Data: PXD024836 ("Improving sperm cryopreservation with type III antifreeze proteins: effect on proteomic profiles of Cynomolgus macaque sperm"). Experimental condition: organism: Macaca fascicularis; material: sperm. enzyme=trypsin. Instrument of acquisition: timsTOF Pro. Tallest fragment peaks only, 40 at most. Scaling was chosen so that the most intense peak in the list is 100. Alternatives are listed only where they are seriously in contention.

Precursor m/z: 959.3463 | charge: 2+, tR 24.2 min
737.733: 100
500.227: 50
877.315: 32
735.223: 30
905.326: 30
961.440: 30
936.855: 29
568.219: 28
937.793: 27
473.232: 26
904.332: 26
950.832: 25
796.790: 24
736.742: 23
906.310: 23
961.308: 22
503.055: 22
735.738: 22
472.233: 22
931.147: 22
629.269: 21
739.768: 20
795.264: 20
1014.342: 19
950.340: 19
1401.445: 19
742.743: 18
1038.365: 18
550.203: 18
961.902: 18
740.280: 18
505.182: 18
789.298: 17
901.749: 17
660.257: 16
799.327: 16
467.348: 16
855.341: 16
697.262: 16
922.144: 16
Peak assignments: {"y4": 568.219, "b5": 500.227, "b6": 629.269, "b7": 789.298, "b8": 904.332, "y4-H2O": 550.203, "y11-NH3": 1401.445, "a5": 472.233, "parent-H2O(2+)": 950.340, "parent-NH3(2+)": 950.832}
Ranking:
1) LEAGEEC(cam)DC(cam)GTQQNC(cam)F (confidence 90%)
Modified residues: carbamidomethylation on C7, carbamidomethylation on C9 and carbamidomethylation on C15
Monoisotopic mass: 1916.6975 Da
Error: -10.1 ppm
Intensity explained: 25%
Bonds covered: 5 of 15
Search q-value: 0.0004